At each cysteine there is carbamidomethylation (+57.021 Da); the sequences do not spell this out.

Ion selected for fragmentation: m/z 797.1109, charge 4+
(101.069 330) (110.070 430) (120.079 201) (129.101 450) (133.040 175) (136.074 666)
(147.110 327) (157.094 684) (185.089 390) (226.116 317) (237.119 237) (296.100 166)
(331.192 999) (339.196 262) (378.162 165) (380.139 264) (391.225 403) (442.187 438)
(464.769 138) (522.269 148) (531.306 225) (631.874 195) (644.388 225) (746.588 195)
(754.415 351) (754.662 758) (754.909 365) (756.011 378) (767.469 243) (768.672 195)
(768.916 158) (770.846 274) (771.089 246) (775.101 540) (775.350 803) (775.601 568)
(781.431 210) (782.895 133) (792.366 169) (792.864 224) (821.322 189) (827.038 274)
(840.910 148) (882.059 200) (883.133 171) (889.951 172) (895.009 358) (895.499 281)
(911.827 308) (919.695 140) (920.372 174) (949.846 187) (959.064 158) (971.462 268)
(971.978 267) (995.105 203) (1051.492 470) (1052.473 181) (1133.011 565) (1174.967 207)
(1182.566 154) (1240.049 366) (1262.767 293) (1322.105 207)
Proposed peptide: SPQETYDVYCYVDHLDGDVFHLTVPSK via the M+1 peak
Assignment confidence: fairly confident, 90%
Modifications: only the fixed ones; Chemical formula: C143H206N34O47S; Protein: Versican core protein (VCAN, P13611); Protein positions: 234-260; Precursor neutral mass: 3184.414 Da (M+1 peak); Residues the ladder does not order: Q3-E4, T5-Y6, V12-D13, H14-F20, T23-V24, P25-S26
Labelled peaks: 101.07 [immonium Q]; 110.07 [immonium H]; 120.08 [immonium F]; 129.10 [y1-H2O]; 133.04 [immonium C(cam)]; 136.07 [immonium Y]; 147.11 [y1]; 157.09 [a2]; 185.09 [b2]; 331.19 [y3]; 378.16 [internal-YDV]; 380.14 [internal-TYD]; 391.23 [y7 2+]; 442.19 [b4]; 522.27 [y14 3+]; 531.31 [y5]; 644.39 [y6]; 775.10 [y26 4+]; 775.35 [y26 4+ isotope]; 775.60 [y26 4+ 2nd isotope]; 782.90 [y14 2+]; 792.37 [prec-H2O 4+]; 821.32 [b7]; 827.04 [y21 3+]; 889.95 [y16 2+]; 971.46 [y17 2+]; 1051.49 [y18 2+]; 1133.01 [y19 2+]; 1182.57 [y20 2+]; 1240.05 [y21 2+]

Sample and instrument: Species: Homo sapiens. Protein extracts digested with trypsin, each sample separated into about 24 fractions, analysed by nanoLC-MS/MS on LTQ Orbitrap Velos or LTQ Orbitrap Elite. Digestion was done with trypsin. Precursors were fragmented using HCD.